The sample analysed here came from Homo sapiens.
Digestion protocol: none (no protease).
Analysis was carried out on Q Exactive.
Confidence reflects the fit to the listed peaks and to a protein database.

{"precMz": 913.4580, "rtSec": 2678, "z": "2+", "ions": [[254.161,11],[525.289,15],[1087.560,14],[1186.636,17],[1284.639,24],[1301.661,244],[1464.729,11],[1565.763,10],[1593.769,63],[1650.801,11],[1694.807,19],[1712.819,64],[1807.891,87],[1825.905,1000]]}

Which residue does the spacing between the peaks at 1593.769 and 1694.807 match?
Here the gap is 101.038, a match for threonine (T) with its residue mass of 101.048.

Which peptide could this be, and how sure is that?
RPRDSQLYAVDYETL (almost certain, 99%)

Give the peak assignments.
1825.905 [prec] | 1301.661 [b11] | 1593.769 [b13] | 1284.639 [b11-NH3] | 1694.807 [b14] | 1186.636 [b10] | 525.289 [b4] | 1087.560 [b9] | 1464.729 [b12] | 254.161 [b2] | 1565.763 [a13]

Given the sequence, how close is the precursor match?
The theoretical value, m/z 913.4576, yields a relative error of +0.4 ppm.

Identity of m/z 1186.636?
The identity of the m/z 1186.636 peak is b10: the first 10 residues (RPRDSQLYAV), charge 1+.

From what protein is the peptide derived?
Small ribosomal subunit protein mS34 (MRPS34, P82930), residues 27 to 41.